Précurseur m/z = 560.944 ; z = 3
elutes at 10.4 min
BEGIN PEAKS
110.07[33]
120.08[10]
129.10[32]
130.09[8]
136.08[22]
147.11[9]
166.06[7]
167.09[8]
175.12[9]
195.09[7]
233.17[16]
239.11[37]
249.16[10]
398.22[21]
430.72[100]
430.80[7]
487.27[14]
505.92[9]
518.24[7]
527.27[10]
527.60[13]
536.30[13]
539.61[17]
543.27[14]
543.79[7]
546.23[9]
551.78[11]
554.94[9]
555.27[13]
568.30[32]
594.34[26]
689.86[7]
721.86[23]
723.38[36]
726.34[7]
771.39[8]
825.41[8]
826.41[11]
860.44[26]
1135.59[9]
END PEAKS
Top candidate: THSGYPGGLKEM(+15.99)PYK, probability 60%; alternatively other, probability 40%
Ions assigned:
b2	239.11
imm(H)	110.07
y10++	568.30
y1-H2O	129.10
y13++	721.86
imm(Y)	136.08
parent-CH4SO+++	539.61
parent-NH3+++	555.27
y10-CH4SO++	536.30
y10	1135.59
b5	546.23
parent-H2O+++	554.94
y1	147.11
y1-NH3	130.09
y13-CH4SO++	689.86

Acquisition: The origin of the sample is Acididesulfobacillus acetoxydans. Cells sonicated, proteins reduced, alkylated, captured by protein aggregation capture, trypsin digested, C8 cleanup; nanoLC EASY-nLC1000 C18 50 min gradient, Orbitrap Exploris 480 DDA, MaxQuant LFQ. Conditions of this sample: strain: DSM 29876; material: cells; medium: anoxic basal medium with glycerol and yeast extract; time: mid-exponential phase; treatment: sulfate as electron acceptor (20 mM sulfate). The protease used was trypsin. Fragment spectra were generated by HCD and measured on Orbitrap Exploris 480.